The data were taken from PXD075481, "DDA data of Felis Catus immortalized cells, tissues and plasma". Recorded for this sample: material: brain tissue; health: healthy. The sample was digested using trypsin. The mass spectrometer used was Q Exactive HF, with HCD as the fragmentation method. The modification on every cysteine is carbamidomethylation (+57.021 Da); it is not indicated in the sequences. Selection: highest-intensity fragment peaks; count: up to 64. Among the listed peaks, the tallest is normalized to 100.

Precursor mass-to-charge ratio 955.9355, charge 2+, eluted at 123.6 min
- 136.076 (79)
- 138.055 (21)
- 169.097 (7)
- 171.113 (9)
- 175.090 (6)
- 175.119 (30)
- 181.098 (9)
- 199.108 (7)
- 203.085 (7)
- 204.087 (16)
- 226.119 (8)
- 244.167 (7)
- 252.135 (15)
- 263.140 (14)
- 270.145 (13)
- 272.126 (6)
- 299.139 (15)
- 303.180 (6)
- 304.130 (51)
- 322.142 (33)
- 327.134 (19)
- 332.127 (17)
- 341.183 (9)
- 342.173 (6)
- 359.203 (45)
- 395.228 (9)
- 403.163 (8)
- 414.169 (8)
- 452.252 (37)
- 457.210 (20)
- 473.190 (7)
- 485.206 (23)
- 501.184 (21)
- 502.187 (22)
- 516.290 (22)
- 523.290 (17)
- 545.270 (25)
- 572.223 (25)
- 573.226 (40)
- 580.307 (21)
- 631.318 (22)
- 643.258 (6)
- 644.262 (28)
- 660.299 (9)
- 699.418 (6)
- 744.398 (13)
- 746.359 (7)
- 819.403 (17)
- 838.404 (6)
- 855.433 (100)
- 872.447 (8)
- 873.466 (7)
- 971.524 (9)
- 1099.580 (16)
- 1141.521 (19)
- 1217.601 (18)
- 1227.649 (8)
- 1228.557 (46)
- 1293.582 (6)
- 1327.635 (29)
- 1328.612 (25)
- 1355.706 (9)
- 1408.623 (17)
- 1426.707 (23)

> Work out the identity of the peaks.
Y immonium (136.076) | y1 (175.119) | int(YV) (263.140) | int(YY-CO) (299.139) | b3-H2O (304.130) | b3 (322.142) | int(YY) (327.134) | y3-NH3 (342.173) | y3 (359.203) | int(SYY) (414.169) | a4 (457.210) | b4 (485.206) | y5 (545.270) | y8-NH3 (838.404) | y8 (855.433) | y11 (1141.521) | y12 (1228.557) | y13 (1327.635) | y14 (1426.707)

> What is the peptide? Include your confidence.
ASYYVVSGNDPVNGEPSR
Certainty: 90%
Probable co-eluting peptide: ITPTAAQQQVQLDAQAAR (2+), giving y5 (516.290) | y6 (631.318) | y7 (744.398) | y9 (971.524) | y11 (1227.649) | y12 (1355.706)